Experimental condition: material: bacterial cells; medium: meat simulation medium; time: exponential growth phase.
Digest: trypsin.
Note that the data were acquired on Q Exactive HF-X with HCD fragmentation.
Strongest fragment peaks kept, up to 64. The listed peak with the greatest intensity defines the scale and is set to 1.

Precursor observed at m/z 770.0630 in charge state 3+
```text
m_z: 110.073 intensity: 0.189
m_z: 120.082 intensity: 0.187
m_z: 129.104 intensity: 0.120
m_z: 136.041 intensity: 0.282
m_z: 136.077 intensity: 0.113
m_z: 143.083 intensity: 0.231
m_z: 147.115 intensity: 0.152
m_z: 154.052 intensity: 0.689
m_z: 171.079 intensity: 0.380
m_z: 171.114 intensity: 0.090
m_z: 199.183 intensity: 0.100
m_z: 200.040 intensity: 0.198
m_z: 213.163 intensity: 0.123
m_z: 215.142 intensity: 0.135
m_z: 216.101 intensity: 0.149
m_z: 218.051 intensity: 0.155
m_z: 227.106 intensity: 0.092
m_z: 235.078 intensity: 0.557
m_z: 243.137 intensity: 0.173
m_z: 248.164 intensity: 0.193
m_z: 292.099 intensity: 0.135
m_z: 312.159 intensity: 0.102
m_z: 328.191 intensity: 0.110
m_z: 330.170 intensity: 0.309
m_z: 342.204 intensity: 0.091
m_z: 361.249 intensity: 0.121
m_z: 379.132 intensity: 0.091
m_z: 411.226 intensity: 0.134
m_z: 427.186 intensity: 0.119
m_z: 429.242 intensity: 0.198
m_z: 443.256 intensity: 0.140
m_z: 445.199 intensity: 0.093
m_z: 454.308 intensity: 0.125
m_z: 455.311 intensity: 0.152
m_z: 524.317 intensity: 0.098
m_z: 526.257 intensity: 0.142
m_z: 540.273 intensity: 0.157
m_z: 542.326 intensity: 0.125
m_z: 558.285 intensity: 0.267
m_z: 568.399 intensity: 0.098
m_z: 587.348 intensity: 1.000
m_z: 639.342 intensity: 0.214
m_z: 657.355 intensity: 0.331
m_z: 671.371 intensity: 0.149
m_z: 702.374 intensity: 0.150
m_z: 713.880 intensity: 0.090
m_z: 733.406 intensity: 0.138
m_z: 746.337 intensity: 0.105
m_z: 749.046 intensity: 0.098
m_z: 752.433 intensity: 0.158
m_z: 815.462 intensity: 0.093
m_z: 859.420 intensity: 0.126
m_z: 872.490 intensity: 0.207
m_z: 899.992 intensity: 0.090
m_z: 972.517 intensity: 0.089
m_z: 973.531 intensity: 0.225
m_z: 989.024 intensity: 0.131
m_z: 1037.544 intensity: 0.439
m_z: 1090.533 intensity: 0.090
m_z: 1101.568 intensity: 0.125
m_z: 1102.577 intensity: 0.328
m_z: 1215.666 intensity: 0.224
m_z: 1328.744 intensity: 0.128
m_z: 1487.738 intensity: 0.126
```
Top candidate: SM[Oxidation]GSMVAYHLLETGLDPELTK
Match confidence: 90%
Error: +23.6 ppm
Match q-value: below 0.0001
Measured neutral mass: 2307.167 Da
Residues the ladder does not order: S1-M2, V6-Y8, P17-E18
What each peak is:
```text
m_z: 110.073 intensity: 0.189 ion: imm(H)
m_z: 120.082 intensity: 0.187 ion: ?
m_z: 129.104 intensity: 0.120 ion: y1-18
m_z: 136.041 intensity: 0.282 ion: ?
m_z: 136.077 intensity: 0.113 ion: imm(Y)
m_z: 143.083 intensity: 0.231 ion: ?
m_z: 147.115 intensity: 0.152 ion: y1
m_z: 154.052 intensity: 0.689 ion: ?
m_z: 171.079 intensity: 0.380 ion: b2-64
m_z: 171.114 intensity: 0.090 ion: ?
m_z: 199.183 intensity: 0.100 ion: ?
m_z: 200.040 intensity: 0.198 ion: ?
m_z: 213.163 intensity: 0.123 ion: ?
m_z: 215.142 intensity: 0.135 ion: ?
m_z: 216.101 intensity: 0.149 ion: ?
m_z: 218.051 intensity: 0.155 ion: ?
m_z: 227.106 intensity: 0.092 ion: ?
m_z: 235.078 intensity: 0.557 ion: b2
m_z: 243.137 intensity: 0.173 ion: ?
m_z: 248.164 intensity: 0.193 ion: y2
m_z: 292.099 intensity: 0.135 ion: b3
m_z: 312.159 intensity: 0.102 ion: ?
m_z: 328.191 intensity: 0.110 ion: ?
m_z: 330.170 intensity: 0.309 ion: ?
m_z: 342.204 intensity: 0.091 ion: ?
m_z: 361.249 intensity: 0.121 ion: y3
m_z: 379.132 intensity: 0.091 ion: b4
m_z: 411.226 intensity: 0.134 ion: ?
m_z: 427.186 intensity: 0.119 ion: ?
m_z: 429.242 intensity: 0.198 ion: ?
m_z: 443.256 intensity: 0.140 ion: ?
m_z: 445.199 intensity: 0.093 ion: ?
m_z: 454.308 intensity: 0.125 ion: ?
m_z: 455.311 intensity: 0.152 ion: ?
m_z: 524.317 intensity: 0.098 ion: ?
m_z: 526.257 intensity: 0.142 ion: ?
m_z: 540.273 intensity: 0.157 ion: ?
m_z: 542.326 intensity: 0.125 ion: ?
m_z: 558.285 intensity: 0.267 ion: ?
m_z: 568.399 intensity: 0.098 ion: ?
m_z: 587.348 intensity: 1.000 ion: y5
m_z: 639.342 intensity: 0.214 ion: ?
m_z: 657.355 intensity: 0.331 ion: ?
m_z: 671.371 intensity: 0.149 ion: ?
m_z: 702.374 intensity: 0.150 ion: y6
m_z: 713.880 intensity: 0.090 ion: ?
m_z: 733.406 intensity: 0.138 ion: y13^2
m_z: 746.337 intensity: 0.105 ion: ?
m_z: 749.046 intensity: 0.098 ion: ?
m_z: 752.433 intensity: 0.158 ion: ?
m_z: 815.462 intensity: 0.093 ion: y7
m_z: 859.420 intensity: 0.126 ion: ?
m_z: 872.490 intensity: 0.207 ion: y8
m_z: 899.992 intensity: 0.090 ion: y16^2
m_z: 972.517 intensity: 0.089 ion: ?
m_z: 973.531 intensity: 0.225 ion: y9
m_z: 989.024 intensity: 0.131 ion: ?
m_z: 1037.544 intensity: 0.439 ion: y19^2
m_z: 1090.533 intensity: 0.090 ion: ?
m_z: 1101.568 intensity: 0.125 ion: ?
m_z: 1102.577 intensity: 0.328 ion: y10
m_z: 1215.666 intensity: 0.224 ion: y11
m_z: 1328.744 intensity: 0.128 ion: y12
m_z: 1487.738 intensity: 0.126 ion: ?
```